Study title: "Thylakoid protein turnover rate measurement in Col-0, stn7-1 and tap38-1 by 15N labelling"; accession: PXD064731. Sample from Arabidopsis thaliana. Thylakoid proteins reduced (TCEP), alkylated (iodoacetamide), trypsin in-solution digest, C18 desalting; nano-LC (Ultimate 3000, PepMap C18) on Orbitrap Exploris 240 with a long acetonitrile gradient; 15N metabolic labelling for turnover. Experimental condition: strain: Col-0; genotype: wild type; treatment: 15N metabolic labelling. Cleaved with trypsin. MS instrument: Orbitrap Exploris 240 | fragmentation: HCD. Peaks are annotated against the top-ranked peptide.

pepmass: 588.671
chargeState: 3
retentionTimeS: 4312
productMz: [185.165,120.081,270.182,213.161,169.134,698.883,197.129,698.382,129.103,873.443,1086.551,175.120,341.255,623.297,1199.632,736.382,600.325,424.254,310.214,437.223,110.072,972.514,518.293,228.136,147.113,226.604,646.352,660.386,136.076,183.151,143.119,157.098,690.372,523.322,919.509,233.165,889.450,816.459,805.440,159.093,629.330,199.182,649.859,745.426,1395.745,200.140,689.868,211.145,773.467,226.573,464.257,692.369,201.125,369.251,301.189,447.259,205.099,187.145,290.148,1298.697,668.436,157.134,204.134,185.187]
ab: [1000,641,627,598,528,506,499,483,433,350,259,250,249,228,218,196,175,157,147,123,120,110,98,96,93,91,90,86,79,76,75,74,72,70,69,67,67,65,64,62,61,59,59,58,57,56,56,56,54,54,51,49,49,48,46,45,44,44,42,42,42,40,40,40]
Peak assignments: 175.120 y1 +R | 290.148 y2 +D | 437.223 y3 +F | 623.297 y4 +W | 736.382 y5 +I | 873.443 y6 +H | 972.514 y7 +V | 1086.551 y8 +N | 1199.632 y9 +I | 600.325 y9++ | 1298.697 y10 +V | 649.859 y10++ | 1395.745 y11 +P | 698.382 y11++ | 213.161 b2 +LV | 270.182 b3 +G | 369.251 b4 +V | 689.868 y11-NH3++ | 185.165 a2 | 341.255 a4 | 129.103 int. VG-CO | 157.098 int. VG | 169.134 int. VP-CO | 197.129 int. VP | 200.140 int. IN-CO | 228.136 int. IN | 310.214 int. PVI | 424.254 int. PVIN | 660.386 int. PVINVH | 110.072 Imm-H | 120.081 Imm-F | 159.093 Imm-W | 690.372 y11-NH3++ M+1 | 698.883 y11++ M+1
Candidate: LVGVPVINVHIWFDR
Assignment confidence: 0.99
Modified residues: none; Elemental formula: C85H130N22O19; Matched intensity: 82%; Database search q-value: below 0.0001